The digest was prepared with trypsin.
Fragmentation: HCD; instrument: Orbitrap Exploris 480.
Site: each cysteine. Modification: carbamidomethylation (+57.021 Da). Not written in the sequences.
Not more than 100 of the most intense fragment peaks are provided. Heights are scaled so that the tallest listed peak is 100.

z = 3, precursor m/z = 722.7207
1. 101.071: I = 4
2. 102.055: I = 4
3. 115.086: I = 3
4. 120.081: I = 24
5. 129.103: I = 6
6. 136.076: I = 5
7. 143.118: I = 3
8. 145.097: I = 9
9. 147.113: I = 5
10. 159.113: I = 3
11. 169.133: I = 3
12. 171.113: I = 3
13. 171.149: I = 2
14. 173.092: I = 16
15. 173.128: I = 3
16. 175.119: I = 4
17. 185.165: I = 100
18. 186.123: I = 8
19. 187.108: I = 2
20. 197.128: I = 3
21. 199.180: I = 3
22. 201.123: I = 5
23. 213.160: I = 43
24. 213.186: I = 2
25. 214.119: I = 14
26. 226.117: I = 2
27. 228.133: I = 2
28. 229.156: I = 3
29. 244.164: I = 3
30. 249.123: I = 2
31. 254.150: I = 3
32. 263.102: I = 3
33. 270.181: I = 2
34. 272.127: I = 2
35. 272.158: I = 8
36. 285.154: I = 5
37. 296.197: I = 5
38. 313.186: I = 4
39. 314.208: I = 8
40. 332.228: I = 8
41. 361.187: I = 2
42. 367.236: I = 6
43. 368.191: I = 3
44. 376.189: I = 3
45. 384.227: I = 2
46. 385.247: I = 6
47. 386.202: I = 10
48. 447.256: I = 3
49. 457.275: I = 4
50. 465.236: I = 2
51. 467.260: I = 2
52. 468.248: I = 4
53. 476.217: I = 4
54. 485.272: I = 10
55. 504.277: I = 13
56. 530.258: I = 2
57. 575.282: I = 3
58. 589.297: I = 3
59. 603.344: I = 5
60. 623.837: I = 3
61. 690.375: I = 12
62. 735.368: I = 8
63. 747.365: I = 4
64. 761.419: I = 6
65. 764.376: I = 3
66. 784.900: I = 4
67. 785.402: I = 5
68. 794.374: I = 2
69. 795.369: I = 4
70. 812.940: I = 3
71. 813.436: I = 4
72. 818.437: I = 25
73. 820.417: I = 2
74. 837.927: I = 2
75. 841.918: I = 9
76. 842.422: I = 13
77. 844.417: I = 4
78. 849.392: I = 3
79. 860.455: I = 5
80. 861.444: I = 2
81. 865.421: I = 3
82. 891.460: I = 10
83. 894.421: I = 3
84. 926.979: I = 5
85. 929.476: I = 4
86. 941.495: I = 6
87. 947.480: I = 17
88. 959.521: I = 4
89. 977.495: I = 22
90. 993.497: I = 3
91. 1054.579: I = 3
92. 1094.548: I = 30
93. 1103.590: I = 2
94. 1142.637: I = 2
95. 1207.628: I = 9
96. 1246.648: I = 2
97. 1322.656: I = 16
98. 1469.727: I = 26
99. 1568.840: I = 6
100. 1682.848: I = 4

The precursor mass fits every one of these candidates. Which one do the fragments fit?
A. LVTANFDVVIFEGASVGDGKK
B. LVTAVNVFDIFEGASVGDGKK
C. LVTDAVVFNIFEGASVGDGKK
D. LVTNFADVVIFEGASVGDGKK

B, that is, LVTAVNVFDIFEGASVGDGKK. How many b and y ions match? 19 for A, 24 for B, 16 for C and 17 for D.

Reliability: confident
Annotation: y1 +K (147.113); y3 +GK (332.228); y4 +D (447.256); y5 +G (504.277); y6 +V (603.344); y7 +S (690.375); y8 +A (761.419); y9 +G (818.437); y10 +E (947.480); y11 +F (1094.548); y12 +I (1207.628); y13 +D (1322.656); y14 +F (1469.727); y14^2 (735.368); y15^2 +V (784.900); y16 +N (1682.848); y16^2 (841.918); y17^2 +V (891.460); y18^2 +A (926.979); y19^2 +T (977.495); b2 +LV (213.160); b3 +T (314.208); b4 +A (385.247); b9 (959.521); y1-H2O (129.103); y10-H2O (929.476); y10-H2O^2 (465.236); b3-H2O (296.197); b4-H2O (367.236); b9-H2O (941.495); b10-H2O (1054.579); a2 (185.165); int. AV-CO (143.118); int. TA-CO (145.097); int. SV-CO (159.113); int. AV (171.113); int. TA (173.092); int. VT-CO (173.128); int. GK (186.123); int. SV (187.108); int. VT (201.123); int. VN (214.119); int. VTA-H2O (254.150); int. FD (263.102); int. VTA (272.158); int. AVN (285.154); int. VNV (313.186); int. NVF (361.187); int. FDI (376.189); int. AVNV (384.227); int. TAVN (386.202); int. NVFD (476.217); imm(E) (102.055); imm(F) (120.081); y15^2 iso1 (785.402); y16^2 iso1 (842.422)